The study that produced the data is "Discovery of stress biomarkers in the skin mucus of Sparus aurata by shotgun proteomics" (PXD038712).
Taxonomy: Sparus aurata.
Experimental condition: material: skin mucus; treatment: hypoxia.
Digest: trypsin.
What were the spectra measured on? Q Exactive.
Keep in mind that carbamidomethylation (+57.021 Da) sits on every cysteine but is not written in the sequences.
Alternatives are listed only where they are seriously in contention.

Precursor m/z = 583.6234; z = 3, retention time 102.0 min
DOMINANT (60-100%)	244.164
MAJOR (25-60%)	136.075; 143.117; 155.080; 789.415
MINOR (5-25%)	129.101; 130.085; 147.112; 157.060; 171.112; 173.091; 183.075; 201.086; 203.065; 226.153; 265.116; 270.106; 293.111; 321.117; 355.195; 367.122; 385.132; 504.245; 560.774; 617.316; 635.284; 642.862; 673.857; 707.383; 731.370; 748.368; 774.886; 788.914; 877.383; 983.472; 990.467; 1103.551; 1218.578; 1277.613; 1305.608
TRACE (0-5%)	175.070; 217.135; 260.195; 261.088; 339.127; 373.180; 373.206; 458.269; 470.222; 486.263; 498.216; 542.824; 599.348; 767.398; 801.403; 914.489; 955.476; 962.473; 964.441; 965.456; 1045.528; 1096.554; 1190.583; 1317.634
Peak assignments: 147.11 = y1 +K | 244.16 = y2 +P | 373.21 = y3 +E | 504.25 = y4 +M | 635.28 = y5 +M | 748.37 = y6 +L | 964.44 = y8 +SE | 560.77 = y9++ +R | 617.32 = y10++ +L | 673.86 = y11++ +L | 731.37 = y12++ +D | 774.89 = y13++ +S | 201.09 = b2 +EA | 129.10 = y1-H2O | 130.09 = y1-NH3 | 226.15 = y2-H2O | 355.20 = y3-H2O | 801.40 = y14-H2O++ | 183.08 = b2-H2O | 270.11 = b3-H2O | 385.13 = b4-H2O | 498.22 = b5-H2O | 767.40 = b7-H2O | 983.47 = b9-H2O | 1096.55 = b10-H2O | 173.09 = a2 | 175.07 = internal-SD-CO | 203.07 = internal-SD | 261.09 = internal-ME | 373.18 = internal-RSE | 486.26 = internal-LRSE
Suggested sequence: EASDLLRSELMMEPK
Est. probability: 99%
Close rivals: none
Formula: C73H125N19O26S2
Matched intensity: 59%
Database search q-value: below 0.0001
Protein: EF-hand domain-containing protein (A0A671W847)
Protein positions: 32-46
Measured neutral mass: 1747.848 Da